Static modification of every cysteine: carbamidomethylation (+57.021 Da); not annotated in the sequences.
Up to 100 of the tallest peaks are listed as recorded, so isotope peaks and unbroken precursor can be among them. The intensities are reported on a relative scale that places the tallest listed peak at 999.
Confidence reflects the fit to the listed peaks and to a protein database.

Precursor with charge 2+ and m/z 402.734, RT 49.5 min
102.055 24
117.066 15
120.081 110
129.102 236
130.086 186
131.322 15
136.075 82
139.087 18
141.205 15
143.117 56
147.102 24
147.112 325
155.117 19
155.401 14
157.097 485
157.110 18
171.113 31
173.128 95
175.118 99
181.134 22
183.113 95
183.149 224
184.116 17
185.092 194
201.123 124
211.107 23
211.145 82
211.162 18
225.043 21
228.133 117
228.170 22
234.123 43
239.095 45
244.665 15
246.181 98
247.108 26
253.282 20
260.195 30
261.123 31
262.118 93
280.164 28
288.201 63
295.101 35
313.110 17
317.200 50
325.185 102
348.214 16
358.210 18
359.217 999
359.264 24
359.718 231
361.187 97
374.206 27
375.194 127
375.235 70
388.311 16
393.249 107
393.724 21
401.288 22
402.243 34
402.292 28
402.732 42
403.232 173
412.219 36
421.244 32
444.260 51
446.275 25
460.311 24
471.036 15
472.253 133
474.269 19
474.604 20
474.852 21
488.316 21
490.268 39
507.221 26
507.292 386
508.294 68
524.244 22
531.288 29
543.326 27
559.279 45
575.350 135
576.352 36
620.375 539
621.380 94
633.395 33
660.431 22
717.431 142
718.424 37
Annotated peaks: 120.081 imm(F), 129.102 y1-H2O, 130.086 y1-NH3, 147.112 y1, 157.097 a2, 183.149 PI-CO internal, 185.092 b2, 211.145 PI internal, 228.133 IN internal, 228.170 y2-H2O, 234.123 NF-CO internal, 246.181 y2, 262.118 NF internal, 280.164 b3-H2O, 325.185 PIN internal, 359.217 y6++, 359.718 y6++ isotope, 361.187 NFV internal, 375.235 y3-H2O, 393.249 y3, 393.724 prec-H2O++, 402.732 prec++, 412.219 b4, 472.253 PINF internal, 474.269 INFV internal, 490.268 y4-NH3, 507.292 y4, 508.294 y4 isotope, 620.375 y5, 621.380 y5 isotope, 717.431 y6
Call: SPINFVK - 0.99
Elemental formula: C38H61N9O10; Share of listed intensity explained: 70%; Bonds covered: 6 of 6; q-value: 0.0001; From protein: Peptidase S9 prolyl oligopeptidase catalytic domain-containing protein (Mp_1g25790, A0AAF6AUA0); Position in protein: 668-674; Neutral mass: 803.453 Da

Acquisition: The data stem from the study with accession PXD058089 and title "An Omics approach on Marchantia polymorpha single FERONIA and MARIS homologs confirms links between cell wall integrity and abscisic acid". Biological source: Marchantia polymorpha. Recorded for this sample: run type: fraction series; material: thallus with rhizoids; pooled conditions: Tak-1, Tak-2, Mpfer-1, Mpmri-1; extract: strong cation exchange fractionation; fraction: SCX fraction 7. Peptides were generated by digestion with trypsin. The instrument in this experiment was Q Exactive Plus; ions were fragmented by HCD.